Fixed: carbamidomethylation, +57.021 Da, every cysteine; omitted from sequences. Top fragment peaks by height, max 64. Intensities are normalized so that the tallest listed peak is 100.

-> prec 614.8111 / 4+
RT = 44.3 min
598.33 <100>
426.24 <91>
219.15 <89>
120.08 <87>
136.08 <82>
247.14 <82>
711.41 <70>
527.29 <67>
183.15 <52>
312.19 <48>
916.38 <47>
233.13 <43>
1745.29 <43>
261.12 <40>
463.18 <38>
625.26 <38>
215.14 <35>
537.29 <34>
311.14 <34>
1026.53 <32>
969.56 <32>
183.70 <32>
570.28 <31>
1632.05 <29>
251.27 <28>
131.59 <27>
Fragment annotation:
y6: 598.33
y4: 426.24
imm Y: 136.08
y7: 711.41
y5: 527.29
int. PYSD: 463.18
b3-NH3: 311.14
b5: 570.28
Candidate: QQAIELTQEEPYSDIIATPGPR 0.60
Observed mass: 2455.215 Da

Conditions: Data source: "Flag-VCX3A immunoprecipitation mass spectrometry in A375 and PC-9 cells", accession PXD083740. Species: Homo sapiens. Recorded for this sample: material: nuclear extract; genotype: doxycycline-inducible 3xFlag-VCX3A; extract: anti-Flag immunoprecipitate. Proteolysis was carried out with trypsin. Acquisition details: instrument Q Exactive HF, fragmentation HCD.